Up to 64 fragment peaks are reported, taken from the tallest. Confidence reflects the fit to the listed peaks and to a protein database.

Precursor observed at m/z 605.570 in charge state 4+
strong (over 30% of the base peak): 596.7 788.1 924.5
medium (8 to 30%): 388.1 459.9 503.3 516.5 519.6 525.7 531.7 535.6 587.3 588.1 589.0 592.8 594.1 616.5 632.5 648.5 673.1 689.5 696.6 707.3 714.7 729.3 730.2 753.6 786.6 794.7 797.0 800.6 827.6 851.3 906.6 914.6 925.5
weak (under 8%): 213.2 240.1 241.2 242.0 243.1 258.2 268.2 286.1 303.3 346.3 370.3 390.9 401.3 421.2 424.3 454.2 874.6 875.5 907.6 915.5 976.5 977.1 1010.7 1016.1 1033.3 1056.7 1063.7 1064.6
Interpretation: DK[Label:13C(6)15N(2)]GADITK[Label:13C(6)15N(2)]VDGFNQSMDLLLSK[Label:13C(6)15N(2)] (70%)
Peaks accounted for:
242.0: y2
696.6: y6
827.6: y7
914.6: y8
788.1: y14++
906.6: y16++
632.5: b12++
689.5: b13++
753.6: b14++
797.0: b15++
531.7: b15+++
976.5: b18++
1033.3: b19++
915.5: y8 iso1

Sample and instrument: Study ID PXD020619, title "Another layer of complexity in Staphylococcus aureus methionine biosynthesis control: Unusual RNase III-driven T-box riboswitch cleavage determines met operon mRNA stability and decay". The biological source of the sample is Staphylococcus aureus subsp. aureus str. Newman. Experimental condition: strain: Newman; material: cells; medium: chemically defined medium without methionine; treatment: methionine addition after methionine deprivation; dose: 10 mM methionine. Proteins were proteolysed with trypsin. Low-resolution MS/MS; allow 0.5 m/z on fragment masses.